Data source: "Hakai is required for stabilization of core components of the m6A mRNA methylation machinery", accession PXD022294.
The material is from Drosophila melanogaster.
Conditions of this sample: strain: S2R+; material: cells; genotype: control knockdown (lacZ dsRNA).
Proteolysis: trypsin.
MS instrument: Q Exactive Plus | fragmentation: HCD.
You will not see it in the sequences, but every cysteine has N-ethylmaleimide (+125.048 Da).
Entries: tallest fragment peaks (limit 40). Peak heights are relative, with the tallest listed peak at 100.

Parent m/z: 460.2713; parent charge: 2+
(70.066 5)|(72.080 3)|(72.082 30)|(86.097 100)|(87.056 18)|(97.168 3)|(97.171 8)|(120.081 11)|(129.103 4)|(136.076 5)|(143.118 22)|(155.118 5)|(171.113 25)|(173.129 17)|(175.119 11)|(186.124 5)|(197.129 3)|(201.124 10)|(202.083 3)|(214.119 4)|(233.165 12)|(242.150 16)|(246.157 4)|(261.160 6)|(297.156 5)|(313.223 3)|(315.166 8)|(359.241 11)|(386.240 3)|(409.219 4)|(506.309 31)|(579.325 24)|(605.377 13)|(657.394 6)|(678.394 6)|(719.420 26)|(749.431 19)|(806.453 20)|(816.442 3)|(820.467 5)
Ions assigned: 72.082 imm. V, 86.097 imm. L/I, 87.056 imm. N, 120.081 imm. F, 173.129 a2, 175.119 y1, 186.124 NV-CO internal, 201.124 b2, 202.083 SN internal, 214.119 NV internal, 233.165 FL-CO internal, 246.157 y2, 261.160 FL internal, 297.156 b3-H2O, 315.166 b3, 359.241 y3, 506.309 y4, 605.377 y5, 719.420 y6, 806.453 y7
Possible sequences:
  LSNVFLAR: very strong, 99%
PTMs: none
Precursor error: -0.7 ppm
Bonds covered: 7 of 7
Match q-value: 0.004
Residues the ladder does not order: none